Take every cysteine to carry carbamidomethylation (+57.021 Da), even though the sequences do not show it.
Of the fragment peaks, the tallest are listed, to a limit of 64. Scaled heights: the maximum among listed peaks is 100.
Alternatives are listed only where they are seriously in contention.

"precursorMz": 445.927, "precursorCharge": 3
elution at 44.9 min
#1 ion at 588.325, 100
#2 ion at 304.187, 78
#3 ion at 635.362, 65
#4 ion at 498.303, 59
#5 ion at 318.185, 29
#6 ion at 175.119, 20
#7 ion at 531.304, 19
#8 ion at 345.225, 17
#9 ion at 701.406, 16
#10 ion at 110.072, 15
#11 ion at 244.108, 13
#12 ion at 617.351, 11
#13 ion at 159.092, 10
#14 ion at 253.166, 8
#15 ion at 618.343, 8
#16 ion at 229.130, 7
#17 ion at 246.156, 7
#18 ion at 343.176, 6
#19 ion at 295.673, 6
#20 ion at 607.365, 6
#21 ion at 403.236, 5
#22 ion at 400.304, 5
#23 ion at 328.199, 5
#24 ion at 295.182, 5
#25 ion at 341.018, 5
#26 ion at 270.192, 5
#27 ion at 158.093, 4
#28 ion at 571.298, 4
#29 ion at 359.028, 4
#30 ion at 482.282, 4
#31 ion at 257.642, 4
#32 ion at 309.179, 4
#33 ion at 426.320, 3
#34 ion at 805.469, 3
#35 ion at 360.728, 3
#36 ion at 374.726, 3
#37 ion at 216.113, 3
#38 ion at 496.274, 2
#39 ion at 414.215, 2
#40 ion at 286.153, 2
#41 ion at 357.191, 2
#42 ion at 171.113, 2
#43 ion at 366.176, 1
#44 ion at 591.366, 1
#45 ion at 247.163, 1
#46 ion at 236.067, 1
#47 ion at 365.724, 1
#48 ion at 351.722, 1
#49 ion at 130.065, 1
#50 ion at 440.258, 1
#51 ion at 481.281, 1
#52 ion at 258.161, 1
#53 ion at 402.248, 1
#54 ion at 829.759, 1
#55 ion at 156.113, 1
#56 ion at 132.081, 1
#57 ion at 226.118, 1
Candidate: LRLDHLGWVAR
Reliability: 0.99
Elemental formula: C61H98N20O14; Explained intensity: 77%; From protein: Reticulon-2 (RTN2, O75298); Residues: 142-152; Residues whose order the peaks leave open: L1-R2, L3-D4
Fragment matches: 588.325 y5, 635.362 b5, 498.303 b4, 318.185 b5++, 175.119 y1, 531.304 y4, 345.225 y3, 701.406 y6, 110.072 imm. H, 244.108 int(GW), 617.351 b5-H2O, 159.092 imm. W, 253.166 b2-NH3, 229.130 y2-NH3, 246.156 y2, 343.176 int(GWV), 607.365 a5, 403.236 b7++, 328.199 y3-NH3, 270.192 b2, 158.093 y1-NH3, 571.298 y5-NH3, 257.642 y4-NH3++, 309.179 b5-H2O++, 805.469 b7, 374.726 b6++, 216.113 int(GW-CO), 496.274 b8++, 414.215 int(GWVA), 286.153 y5-NH3++, 357.191 int(LGW), 171.113 int(LG), 366.176 int(LDH), 365.724 b6-H2O++, 481.281 b4-NH3

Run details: Sample organism: Homo sapiens. Cleavage enzyme: trypsin. The peptide ions were fragmented by HCD.